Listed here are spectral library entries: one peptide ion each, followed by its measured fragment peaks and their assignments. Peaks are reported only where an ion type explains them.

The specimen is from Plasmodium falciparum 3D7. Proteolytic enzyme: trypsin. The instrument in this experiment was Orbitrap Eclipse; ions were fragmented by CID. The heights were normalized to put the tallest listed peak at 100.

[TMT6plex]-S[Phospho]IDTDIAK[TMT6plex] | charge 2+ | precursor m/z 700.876
• 230.170 → 16.4 <intact tag>;
• 376.276 → 25.8 <y1>;
• 397.169 → 10.3 <b1>;
• 412.277 → 13.5 <b2-H3PO4>;
• 447.314 → 24.0 <y2>;
• 527.304 → 47.7 <b3-H3PO4>;
• 560.398 → 86.9 <y3>;
• 625.281 → 25.4 <b3>;
• 675.425 → 12.0 <y4>;
• 691.872 → 100.0 <precursor-H2O²⁺>;
• 743.379 → 49.8 <b5-H3PO4>;
• 758.464 → 6.2 <y5-H2O>;
• 776.474 → 81.3 <y5>;
• 823.346 → 6.7 <b5-H2O>;
• 841.356 → 29.6 <b5>;
• 856.463 → 9.2 <b6-H3PO4>;
• 873.491 → 4.2 <y6-H2O>;
• 891.501 → 22.4 <y6>;
• 927.500 → 9.6 <b7-H3PO4>;
• 954.440 → 9.4 <b6>;
• 1004.584 → 26.6 <y7>;
• 1025.478 → 9.9 <b7>
Confidence in the match: 99%

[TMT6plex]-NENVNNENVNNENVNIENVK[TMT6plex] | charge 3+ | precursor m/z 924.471
• 376.276 → 51.7 <y1>;
• 475.345 → 10.7 <y2>;
• 589.388 → 28.1 <y3>;
• 686.368 → 14.9 <b4>;
• 700.420 → 5.5 <y4-H2O>;
• 701.387 → 8.1 <y10²⁺>;
• 718.431 → 68.5 <y4>;
• 749.892 → 8.3 <y11-NH3²⁺>;
• 758.403 → 24.5 <y11²⁺>;
• 800.410 → 9.7 <b5>;
• 807.941 → 4.9 <y12²⁺>;
• 831.515 → 19.4 <y5>;
• 864.959 → 7.2 <y13²⁺>;
• 945.558 → 100.0 <y6>;
• 1043.505 → 24.4 <b7>;
• 1044.628 → 10.6 <y7>;
• 1140.524 → 5.8 <b8-NH3>;
• 1157.542 → 14.4 <b8>;
• 1158.670 → 20.5 <y8>;
• 1256.610 → 50.6 <b9>;
• 1287.714 → 6.0 <y9>;
• 1370.652 → 15.6 <b10>;
• 1484.698 → 5.3 <b11>;
• 1515.796 → 7.7 <y11>;
• 1613.740 → 7.9 <b12>;
• 1826.854 → 5.4 <b14>
Confidence in the match: 99%

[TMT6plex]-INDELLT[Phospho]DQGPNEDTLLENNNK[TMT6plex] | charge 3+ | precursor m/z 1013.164
• 376.276 → 17.5 <y1>;
• 490.319 → 22.5 <y2>;
• 572.326 → 10.8 <b3>;
• 604.363 → 23.1 <y3>;
• 701.374 → 34.9 <b4>;
• 718.406 → 83.2 <y4>;
• 806.909 → 13.2 <y12-NH3²⁺>;
• 814.452 → 29.2 <b5>;
• 815.423 → 27.4 <y12²⁺>;
• 815.921 → 31.3 <y12²⁺ isotope>;
• 830.424 → 21.3 <y5-NH3>;
• 835.421 → 21.7 <y13-NH3²⁺>;
• 843.929 → 52.4 <y13²⁺>;
• 844.431 → 62.7 <y13²⁺ isotope>;
• 847.448 → 100.0 <y5>;
• 927.537 → 53.6 <b6>;
• 943.507 → 20.2 <y6-NH3>;
• 960.533 → 76.9 <y6>;
• 1073.617 → 14.8 <y7>;
• 1125.602 → 10.5 <b8-H3PO4>;
• 1160.553 → 10.9 <y18-NH3²⁺>;
• 1161.050 → 17.0 <y18-NH3²⁺ isotope>;
• 1174.667 → 11.3 <y8>;
• 1223.577 → 23.0 <b8>;
• 1253.660 → 18.1 <b9-H3PO4>;
• 1254.661 → 18.4 <b9-H3PO4 isotope>;
• 1289.693 → 12.8 <y9>;
• 1351.636 → 87.8 <b9>;
• 1408.658 → 41.6 <b10>
Confidence in the match: 99%

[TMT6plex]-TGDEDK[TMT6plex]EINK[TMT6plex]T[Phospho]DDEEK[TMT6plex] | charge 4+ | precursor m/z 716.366
• 230.170 → 8.3 <intact tag>;
• 376.276 → 10.4 <y1>;
• 503.266 → 45.5 <b3>;
• 505.319 → 13.3 <y2>;
• 552.801 → 6.9 <b6²⁺>;
• 606.679 → 6.7 <b10³⁺>;
• 616.350 → 10.4 <y3-H2O>;
• 617.322 → 15.2 <b7²⁺>;
• 632.309 → 7.9 <b4>;
• 634.360 → 100.0 <y3>;
• 652.853 → 5.9 <y7-H3PO4²⁺>;
• 653.349 → 6.2 <y7-H3PO4²⁺ isotope>;
• 673.863 → 8.1 <b8²⁺>;
• 705.362 → 39.7 <b12³⁺>;
• 706.039 → 28.9 <y11³⁺>;
• 731.382 → 8.0 <y4-H2O>;
• 743.702 → 25.4 <b13³⁺>;
• 747.336 → 73.5 <b5>;
• 749.389 → 67.6 <y4>;
• 766.423 → 7.7 <y9-H3PO4²⁺>;
• 766.924 → 8.1 <y9-H3PO4²⁺ isotope>;
• 786.716 → 5.1 <b14³⁺>;
• 787.398 → 10.2 <y13³⁺>;
• 947.452 → 5.1 <y6-H3PO4>
Confidence in the match: 99%

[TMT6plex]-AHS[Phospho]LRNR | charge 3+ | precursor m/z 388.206
• 175.119 → 30.7 <y1>;
• 219.637 → 23.7 <b2²⁺>;
• 223.135 → 20.2 <y3²⁺>;
• 230.170 → 14.8 <intact tag>;
• 254.147 → 10.9 <b3-H3PO4²⁺>;
• 272.135 → 11.0 <y2-NH3>;
• 273.213 → 8.7 <a1>;
• 279.677 → 100.0 <y4²⁺>;
• 289.162 → 19.2 <y2>;
• 301.207 → 34.2 <b1>;
• 310.690 → 10.5 <b4-H3PO4²⁺>;
• 314.188 → 33.4 <y5-H3PO4²⁺>;
• 382.718 → 28.0 <y6-H3PO4²⁺>;
• 410.271 → 9.7 <a2>;
• 428.237 → 13.7 <y3-NH3>;
• 438.267 → 28.1 <b2>;
• 445.762 → 55.4 <b6-H3PO4²⁺>;
• 507.288 → 46.8 <b3-H3PO4>;
• 620.371 → 8.1 <b4-H3PO4>;
• 627.370 → 9.5 <y5-H3PO4>
Confidence in the match: 99%